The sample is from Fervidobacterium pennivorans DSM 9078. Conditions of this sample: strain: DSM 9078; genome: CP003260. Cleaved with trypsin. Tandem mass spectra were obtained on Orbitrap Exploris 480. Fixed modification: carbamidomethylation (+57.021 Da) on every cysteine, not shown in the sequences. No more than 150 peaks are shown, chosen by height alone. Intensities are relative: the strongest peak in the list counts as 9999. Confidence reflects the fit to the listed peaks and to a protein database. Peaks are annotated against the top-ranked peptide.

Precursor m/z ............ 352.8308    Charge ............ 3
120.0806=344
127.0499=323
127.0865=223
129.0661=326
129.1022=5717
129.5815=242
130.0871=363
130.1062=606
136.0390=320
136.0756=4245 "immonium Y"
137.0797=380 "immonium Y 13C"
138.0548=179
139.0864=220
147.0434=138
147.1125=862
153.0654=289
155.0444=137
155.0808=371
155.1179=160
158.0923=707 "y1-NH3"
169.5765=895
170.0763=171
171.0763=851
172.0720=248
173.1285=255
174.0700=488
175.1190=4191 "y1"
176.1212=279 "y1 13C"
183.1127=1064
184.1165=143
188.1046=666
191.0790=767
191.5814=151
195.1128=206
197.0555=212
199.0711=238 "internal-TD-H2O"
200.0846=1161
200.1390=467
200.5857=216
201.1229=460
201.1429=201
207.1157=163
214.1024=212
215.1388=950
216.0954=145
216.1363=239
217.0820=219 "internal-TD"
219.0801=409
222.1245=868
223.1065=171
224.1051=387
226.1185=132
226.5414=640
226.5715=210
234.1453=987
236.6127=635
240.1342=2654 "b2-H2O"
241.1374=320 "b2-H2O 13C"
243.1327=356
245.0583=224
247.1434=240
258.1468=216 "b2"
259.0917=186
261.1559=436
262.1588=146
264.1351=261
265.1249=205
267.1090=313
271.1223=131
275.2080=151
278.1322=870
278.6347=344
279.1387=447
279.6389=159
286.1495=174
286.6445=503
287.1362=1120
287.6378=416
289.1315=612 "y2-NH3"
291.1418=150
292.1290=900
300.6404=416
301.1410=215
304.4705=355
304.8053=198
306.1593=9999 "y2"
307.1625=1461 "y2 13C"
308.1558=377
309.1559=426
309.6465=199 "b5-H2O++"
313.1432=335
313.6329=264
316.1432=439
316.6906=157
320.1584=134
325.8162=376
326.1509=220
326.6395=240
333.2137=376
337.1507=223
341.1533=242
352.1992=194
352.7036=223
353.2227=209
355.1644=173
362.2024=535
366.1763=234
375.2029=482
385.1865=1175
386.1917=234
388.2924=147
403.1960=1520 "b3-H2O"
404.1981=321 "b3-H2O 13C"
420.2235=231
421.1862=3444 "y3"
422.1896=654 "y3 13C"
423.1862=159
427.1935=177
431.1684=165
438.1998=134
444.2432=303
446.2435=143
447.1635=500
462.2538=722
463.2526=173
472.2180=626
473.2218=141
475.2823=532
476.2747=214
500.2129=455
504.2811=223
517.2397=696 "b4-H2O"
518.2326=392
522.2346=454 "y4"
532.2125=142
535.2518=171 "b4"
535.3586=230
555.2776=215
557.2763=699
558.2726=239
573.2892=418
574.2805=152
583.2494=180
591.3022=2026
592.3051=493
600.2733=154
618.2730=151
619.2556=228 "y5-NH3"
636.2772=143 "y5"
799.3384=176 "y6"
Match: EKYNTDMR (confidence 0.99)
Elemental formula: C43H69N13O16S; Monoisotopic mass: 1055.4706 Da; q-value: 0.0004; Organism: Fervidobacterium pennivorans; Residues whose order the peaks leave open: E1-K2